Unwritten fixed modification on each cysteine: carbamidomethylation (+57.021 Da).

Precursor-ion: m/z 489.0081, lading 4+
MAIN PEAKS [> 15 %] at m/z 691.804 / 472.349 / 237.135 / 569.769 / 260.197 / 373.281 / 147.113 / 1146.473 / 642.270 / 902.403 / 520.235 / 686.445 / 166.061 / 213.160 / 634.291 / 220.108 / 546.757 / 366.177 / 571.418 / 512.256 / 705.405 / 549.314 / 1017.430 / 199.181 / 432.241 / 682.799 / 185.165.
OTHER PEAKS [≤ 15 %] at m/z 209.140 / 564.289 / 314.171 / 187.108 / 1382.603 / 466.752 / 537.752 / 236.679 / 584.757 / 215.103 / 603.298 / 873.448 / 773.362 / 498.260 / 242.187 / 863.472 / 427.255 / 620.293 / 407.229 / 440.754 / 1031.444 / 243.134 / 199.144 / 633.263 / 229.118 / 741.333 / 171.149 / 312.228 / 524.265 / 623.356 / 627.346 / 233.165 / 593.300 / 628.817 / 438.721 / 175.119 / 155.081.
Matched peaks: y_1 147.113; y_2 260.197; y_3 373.281; y_4 472.349; y_4 2+ 236.679; y_5 571.418; y_6 686.445; b_2 237.135; b_3 366.177; b_7 863.472; b_7 2+ 432.241; b_8 2+ 512.256; b_9 2+ 569.769; b_10 2+ 634.291; b_11 1382.603; b_11 2+ 691.804; b_12 2+ 741.333; y_2-H2O 242.187; b_11-H2O 2+ 682.799; a_2 209.140; int. VV-CO 171.149; int. VL-CO 185.165; int. DV-CO 187.108; int. VV 199.144; int. VL 213.160; int. DV 215.103; int. LD 229.118; int. EI 243.134; int. VVL 312.228; int. DVV 314.171; int. DVVL 427.255
Match: VHEIRLDCDEDVVLLK
P(correct): 0.75
Runners-up: VHELRLDCDEDVVLLK, probability 0.25

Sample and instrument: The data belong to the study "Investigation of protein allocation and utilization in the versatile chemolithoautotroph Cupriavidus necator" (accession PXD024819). The sample was prepared from Cupriavidus necator H16. The proteins had been digested by trypsin. Acquired on Q Exactive HF with HCD.